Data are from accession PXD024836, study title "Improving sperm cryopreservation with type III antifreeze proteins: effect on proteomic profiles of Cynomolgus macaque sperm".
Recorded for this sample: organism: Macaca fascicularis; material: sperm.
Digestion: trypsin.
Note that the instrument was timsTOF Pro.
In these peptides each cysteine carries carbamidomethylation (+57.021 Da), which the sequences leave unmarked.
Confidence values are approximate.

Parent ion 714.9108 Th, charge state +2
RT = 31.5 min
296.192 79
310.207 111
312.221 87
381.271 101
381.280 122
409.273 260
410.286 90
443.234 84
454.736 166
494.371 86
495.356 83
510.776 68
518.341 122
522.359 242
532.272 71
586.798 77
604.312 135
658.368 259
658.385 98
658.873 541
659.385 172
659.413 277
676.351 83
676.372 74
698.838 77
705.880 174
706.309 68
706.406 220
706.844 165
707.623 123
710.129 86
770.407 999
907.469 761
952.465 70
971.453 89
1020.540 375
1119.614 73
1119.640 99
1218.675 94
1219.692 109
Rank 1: LPVVLHGPQALER
Match confidence: very high, 99%
Modifications: none
Formula: C65H109N19O17
Monoisotopic mass: 1427.8249 Da
Mass error: -12.5 ppm
Cleavages seen: 6 of 12
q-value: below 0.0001
Observed mass: 1427.807 Da
Residues the ladder does not order: G7-R13
What each peak is:
770.41: y7+
907.47: y8+
1020.54: y9+
659.41: b6+
409.27: b4+
522.36: b5+
706.41: precursor-NH3++
381.28: a4+
310.21: b3+
658.39: y12++
1218.68: y11+
296.19: internal PVV
1119.61: y10+
510.78: y9++